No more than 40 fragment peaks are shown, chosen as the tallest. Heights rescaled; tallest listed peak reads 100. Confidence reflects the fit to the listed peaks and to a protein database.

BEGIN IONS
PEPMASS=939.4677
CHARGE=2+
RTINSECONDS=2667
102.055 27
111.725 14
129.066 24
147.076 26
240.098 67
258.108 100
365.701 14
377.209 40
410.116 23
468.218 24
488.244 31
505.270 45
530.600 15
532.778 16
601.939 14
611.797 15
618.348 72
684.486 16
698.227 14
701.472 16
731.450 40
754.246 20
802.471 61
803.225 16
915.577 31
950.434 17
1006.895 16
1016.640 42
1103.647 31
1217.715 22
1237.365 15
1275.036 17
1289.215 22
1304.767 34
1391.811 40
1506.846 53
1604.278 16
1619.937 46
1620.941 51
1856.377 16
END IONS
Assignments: 377.209 [y3], 505.270 [y4], 618.348 [y5], 731.450 [y6], 802.471 [y7], 915.577 [y8], 1103.647 [y10], 258.108 [b2], 488.244 [y4-NH3], 240.098 [b2-H2O], 468.218 [b4-H2O], 102.055 [a1]
Likeliest peptide: EQLDSSN[Deamidated]STIAILQTEK - 80%; EQLDSSNSTIAILQTEK with an M+1 precursor - 10%
Protein match: General vesicular transport factor p115 (USO1, O60763)

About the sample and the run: The sample under study is from Homo sapiens. Enzymatic digestion was performed using trypsin. Fragmentation was done with HCD.